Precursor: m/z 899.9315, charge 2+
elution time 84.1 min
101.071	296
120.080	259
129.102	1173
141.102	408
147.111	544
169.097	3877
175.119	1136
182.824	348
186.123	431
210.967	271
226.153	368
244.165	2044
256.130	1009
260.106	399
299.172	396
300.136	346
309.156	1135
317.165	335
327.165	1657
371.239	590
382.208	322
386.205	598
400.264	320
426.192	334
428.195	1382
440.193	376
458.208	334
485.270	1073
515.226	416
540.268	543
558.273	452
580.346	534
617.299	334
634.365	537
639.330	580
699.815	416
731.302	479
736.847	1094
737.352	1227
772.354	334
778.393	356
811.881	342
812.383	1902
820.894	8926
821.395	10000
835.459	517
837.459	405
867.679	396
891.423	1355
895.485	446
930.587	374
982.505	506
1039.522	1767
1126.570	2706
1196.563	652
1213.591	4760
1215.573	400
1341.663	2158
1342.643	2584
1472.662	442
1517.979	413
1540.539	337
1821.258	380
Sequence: SAPAMQSSGSFNYARPK
Reliability: 0.99
PTMs: none
Theoretical neutral mass: 1797.8468 Da
Precursor mass error: +0.9 ppm
Protein match: Palladin (PALLD, Q8WX93)
Position in protein: 719-735
Measured neutral mass: 1797.848 Da
Order not shown by the fragments: S1-A2, F11-N12, Y13-A14
Peak assignments:
101.071	296 (imm(Q))
120.080	259 (imm(F))
129.102	1173 (y1-H2O)
141.102	408 (int AP-CO)
147.111	544 (y1)
169.097	3877 (int AP)
175.119	1136 (?)
182.824	348 (?)
186.123	431 (?)
210.967	271 (?)
226.153	368 (y2-H2O)
244.165	2044 (y2)
256.130	1009 (b3)
260.106	399 (int MQ)
299.172	396 (a4)
300.136	346 (int PAM)
309.156	1135 (b4-H2O)
317.165	335 (?)
327.165	1657 (b4)
371.239	590 (?)
382.208	322 (?)
386.205	598 (?)
400.264	320 (y3)
426.192	334 (?)
428.195	1382 (int PAMQ)
440.193	376 (b5-H2O)
458.208	334 (b5)
485.270	1073 (?)
515.226	416 (int PAMQS)
540.268	543 (?)
558.273	452 (?)
580.346	534 (?)
617.299	334 (?)
634.365	537 (y5)
639.330	580 (?)
699.815	416 (?)
731.302	479 (?)
736.847	1094 (y13++)
737.352	1227 (y13++ 13C)
772.354	334 (?)
778.393	356 (?)
811.881	342 (y15-H2O++)
812.383	1902 (y15-NH3++)
820.894	8926 (y15++)
821.395	10000 (y15++ 13C)
835.459	517 (?)
837.459	405 (?)
867.679	396 (?)
891.423	1355 (p-NH3++)
895.485	446 (y7)
930.587	374 (?)
982.505	506 (y8)
1039.522	1767 (y9)
1126.570	2706 (y10)
1196.563	652 (y11-NH3)
1213.591	4760 (y11)
1215.573	400 (?)
1341.663	2158 (y12)
1342.643	2584 (?)
1472.662	442 (?)
1517.979	413 (?)
1540.539	337 (?)
1821.258	380 (?)

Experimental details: Biological source: Homo sapiens. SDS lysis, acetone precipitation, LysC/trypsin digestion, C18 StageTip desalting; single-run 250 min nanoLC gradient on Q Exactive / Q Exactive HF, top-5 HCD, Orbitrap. Sample conditions: material: cell line; strain: OVCA433. Protease used: trypsin. Fragmentation was carried out by HCD.